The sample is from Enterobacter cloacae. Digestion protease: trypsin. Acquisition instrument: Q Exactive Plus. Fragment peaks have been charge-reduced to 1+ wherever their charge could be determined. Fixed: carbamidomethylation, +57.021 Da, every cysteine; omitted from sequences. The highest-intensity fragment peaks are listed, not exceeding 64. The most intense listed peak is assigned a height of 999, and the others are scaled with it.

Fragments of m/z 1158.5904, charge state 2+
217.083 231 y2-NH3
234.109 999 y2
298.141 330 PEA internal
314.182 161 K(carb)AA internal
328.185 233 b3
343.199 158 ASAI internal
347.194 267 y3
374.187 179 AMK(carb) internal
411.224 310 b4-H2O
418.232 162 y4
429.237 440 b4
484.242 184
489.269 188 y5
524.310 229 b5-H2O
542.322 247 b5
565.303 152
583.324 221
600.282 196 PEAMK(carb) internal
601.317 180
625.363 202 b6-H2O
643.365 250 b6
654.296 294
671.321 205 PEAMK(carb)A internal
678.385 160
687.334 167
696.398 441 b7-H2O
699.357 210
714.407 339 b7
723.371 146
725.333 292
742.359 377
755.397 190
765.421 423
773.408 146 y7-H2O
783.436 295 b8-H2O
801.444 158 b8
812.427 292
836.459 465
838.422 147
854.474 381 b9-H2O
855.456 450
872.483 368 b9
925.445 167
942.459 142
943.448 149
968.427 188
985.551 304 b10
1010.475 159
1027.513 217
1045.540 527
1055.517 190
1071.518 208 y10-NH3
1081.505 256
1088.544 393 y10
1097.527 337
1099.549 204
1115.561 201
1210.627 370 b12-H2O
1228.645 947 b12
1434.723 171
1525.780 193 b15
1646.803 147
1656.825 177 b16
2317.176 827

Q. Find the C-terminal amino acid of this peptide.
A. Q (glutamine).

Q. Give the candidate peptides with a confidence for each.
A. IVDTLTASAINEPEAMK(carb)AALSQ 90%